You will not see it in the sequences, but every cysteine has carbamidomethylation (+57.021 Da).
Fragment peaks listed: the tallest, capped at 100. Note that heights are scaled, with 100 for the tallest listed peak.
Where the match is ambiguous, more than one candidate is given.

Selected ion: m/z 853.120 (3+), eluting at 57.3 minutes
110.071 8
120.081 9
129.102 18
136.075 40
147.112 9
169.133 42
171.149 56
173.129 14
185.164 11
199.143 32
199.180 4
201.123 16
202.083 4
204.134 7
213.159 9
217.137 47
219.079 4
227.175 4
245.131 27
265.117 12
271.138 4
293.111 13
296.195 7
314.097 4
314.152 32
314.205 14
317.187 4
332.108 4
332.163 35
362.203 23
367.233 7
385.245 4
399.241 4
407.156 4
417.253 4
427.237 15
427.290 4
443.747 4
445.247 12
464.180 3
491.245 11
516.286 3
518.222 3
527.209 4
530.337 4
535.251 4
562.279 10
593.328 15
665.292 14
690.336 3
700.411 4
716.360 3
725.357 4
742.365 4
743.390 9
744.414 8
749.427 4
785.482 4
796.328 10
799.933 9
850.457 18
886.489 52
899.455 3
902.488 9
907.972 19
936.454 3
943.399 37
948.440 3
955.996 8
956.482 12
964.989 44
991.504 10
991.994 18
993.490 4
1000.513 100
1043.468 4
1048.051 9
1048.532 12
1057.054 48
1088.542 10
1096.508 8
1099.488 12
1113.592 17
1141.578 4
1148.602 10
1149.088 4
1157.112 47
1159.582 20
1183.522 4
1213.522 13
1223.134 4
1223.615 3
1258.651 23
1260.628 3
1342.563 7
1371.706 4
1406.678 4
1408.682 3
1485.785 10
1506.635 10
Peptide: LMSLLANDTLNIVASDHRPFTTK
How sure: 99%
Modified residues: none
Calculated mass: 2556.3370 Da
From protein: Dihydropyrimidinase-related protein 5 (DPYSL5, Q9BPU6)
Protein positions: 310-332
Order not fixed by the main ion series: L1-M2, N11-I12, S15-D16, P19-T22
Peak annotations: y18++ = 1000.513, y7 = 886.489, y19++ = 1057.054, a2 = 217.137, y21++ = 1157.112, y17++ = 964.989, b3 = 332.163, b3-H2O = 314.152, b2 = 245.131, y11 = 1258.651, y10 = 1159.582, y16++ = 907.972, y1-H2O = 129.102, y15++ = 850.457, y18-NH3++ = 991.994, y20++ = 1113.592, internal-SL = 201.123, b4-H2O = 427.237, y5 = 593.328, internal-SLL = 314.205, internal-SL-CO = 173.129, b4 = 445.247, y19-NH3++ = 1048.532, y17-NH3++ = 956.482, internal-IV-CO = 185.164, y18-H2O++ = 991.504, y21-NH3++ = 1148.602, y13 = 1485.785, y9 = 1088.542, y19-H2O++ = 1048.051, y1 = 147.112, internal-IV = 213.159, F immonium = 120.081, y14++ = 799.933, y13++ = 743.390, y17-H2O++ = 955.996, H immonium = 110.071, internal-SLL-H2O = 296.195, a4 = 417.253, y10-H2O = 1141.578, internal-LL-CO = 199.180, internal-MS = 219.079, y7++ = 443.747, internal-SLLA = 385.245, internal-LL = 227.175, y6 = 749.427, y16-NH3++ = 899.455

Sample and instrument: Organism(s): Homo sapiens. Dissociation method: HCD.